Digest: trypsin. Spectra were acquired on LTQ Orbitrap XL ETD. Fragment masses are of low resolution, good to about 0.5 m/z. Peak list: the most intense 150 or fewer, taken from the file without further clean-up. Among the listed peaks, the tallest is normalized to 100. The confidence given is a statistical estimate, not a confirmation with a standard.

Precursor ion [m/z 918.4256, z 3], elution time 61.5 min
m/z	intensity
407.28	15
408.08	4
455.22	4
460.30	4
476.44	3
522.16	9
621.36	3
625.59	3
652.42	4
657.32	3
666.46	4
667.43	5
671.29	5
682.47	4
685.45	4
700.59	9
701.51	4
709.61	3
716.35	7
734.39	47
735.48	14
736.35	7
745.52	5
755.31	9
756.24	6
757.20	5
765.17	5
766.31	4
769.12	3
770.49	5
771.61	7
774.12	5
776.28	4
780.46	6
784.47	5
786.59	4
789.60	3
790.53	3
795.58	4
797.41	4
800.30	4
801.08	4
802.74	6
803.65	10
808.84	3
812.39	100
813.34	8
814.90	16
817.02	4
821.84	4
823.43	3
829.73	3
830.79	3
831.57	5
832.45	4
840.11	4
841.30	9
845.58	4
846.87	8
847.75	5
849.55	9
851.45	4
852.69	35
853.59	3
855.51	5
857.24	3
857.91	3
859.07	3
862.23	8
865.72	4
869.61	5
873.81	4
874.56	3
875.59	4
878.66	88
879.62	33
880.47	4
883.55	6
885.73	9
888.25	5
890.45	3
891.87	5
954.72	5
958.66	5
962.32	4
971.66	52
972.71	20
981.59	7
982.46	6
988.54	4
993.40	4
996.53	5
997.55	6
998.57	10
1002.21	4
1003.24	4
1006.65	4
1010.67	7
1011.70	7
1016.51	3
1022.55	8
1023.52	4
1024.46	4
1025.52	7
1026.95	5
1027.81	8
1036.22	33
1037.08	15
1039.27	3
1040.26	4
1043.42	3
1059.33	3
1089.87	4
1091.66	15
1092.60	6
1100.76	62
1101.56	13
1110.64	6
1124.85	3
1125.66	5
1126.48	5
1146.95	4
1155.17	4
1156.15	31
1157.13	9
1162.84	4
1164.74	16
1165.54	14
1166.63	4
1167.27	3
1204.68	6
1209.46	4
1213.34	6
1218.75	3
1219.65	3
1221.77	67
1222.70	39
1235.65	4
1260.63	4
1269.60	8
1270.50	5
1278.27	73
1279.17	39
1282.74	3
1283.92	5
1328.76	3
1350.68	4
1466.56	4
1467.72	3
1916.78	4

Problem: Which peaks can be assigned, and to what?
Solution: 812.39: b7, 878.66: y14(2+), 1278.27: y20(2+), 1221.77: y19(2+), 1100.76: y17(2+), 971.66: y15(2+), 734.39: y6, 852.69: y20(3+), 1036.22: y16(2+), 1164.74: y18(2+), 814.90: b13(2+) or y19(3+), 407.28: y3, 1091.66: y17-H2O(2+), 735.48: y6 M+1, 998.57: b8, 522.16: y4, 885.73: y21(3+), 849.55: y7, 813.34: b7 M+1, 716.35: y6-H2O, 996.53: y8, 408.08: y3 M+1

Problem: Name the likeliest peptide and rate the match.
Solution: VVINQEEWPEEFKEFDPDDPYK
Match probability: 99%
Alternative assignments: -

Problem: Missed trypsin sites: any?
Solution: 1 left uncut: after K13.

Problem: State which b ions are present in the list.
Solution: b7 and b8.